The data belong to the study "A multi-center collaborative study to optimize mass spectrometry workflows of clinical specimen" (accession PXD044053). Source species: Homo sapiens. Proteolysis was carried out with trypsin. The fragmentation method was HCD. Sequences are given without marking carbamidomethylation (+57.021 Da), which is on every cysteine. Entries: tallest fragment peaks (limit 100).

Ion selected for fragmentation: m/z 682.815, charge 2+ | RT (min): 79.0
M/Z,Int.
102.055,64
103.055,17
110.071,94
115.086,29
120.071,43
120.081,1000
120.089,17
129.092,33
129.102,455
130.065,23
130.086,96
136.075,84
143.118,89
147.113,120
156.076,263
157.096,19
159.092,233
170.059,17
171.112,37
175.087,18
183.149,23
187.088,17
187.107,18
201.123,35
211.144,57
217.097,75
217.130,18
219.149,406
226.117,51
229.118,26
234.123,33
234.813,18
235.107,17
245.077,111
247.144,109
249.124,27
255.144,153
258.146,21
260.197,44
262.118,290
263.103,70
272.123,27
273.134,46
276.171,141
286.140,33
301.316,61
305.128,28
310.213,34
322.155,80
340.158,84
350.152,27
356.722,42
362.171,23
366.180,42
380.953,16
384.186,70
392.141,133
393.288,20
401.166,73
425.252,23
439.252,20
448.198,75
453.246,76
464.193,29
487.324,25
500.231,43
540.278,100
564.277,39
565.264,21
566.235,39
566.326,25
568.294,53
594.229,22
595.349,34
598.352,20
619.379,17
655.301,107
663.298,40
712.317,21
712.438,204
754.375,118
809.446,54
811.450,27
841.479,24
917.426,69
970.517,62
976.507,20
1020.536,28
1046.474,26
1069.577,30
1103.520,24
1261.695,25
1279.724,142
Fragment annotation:
mz,ion
102.055,immonium E
110.071,immonium H
120.081,immonium F
136.075,immonium Y
156.076,y_1
159.092,immonium W
234.123,a_2
255.144,y_2
262.118,b_2
272.123,internal VDG
286.140,internal GVE
366.180,y_3-H2O
384.186,y_3
401.166,internal DGVE
448.198,b_3
464.193,internal NWY
540.278,y_5
594.229,b_4-NH3
655.301,y_6
754.375,y_7
917.426,y_8
1103.520,y_9
Best hit: FNWYVDGVEVH
Chance of being right: 99%
Calculated mass: 1363.6197 Da; Bonds covered: 8 of 10; Precursor neutral mass: 1363.615 Da; Order not fixed by the main ion series: F1-N2, G7-V8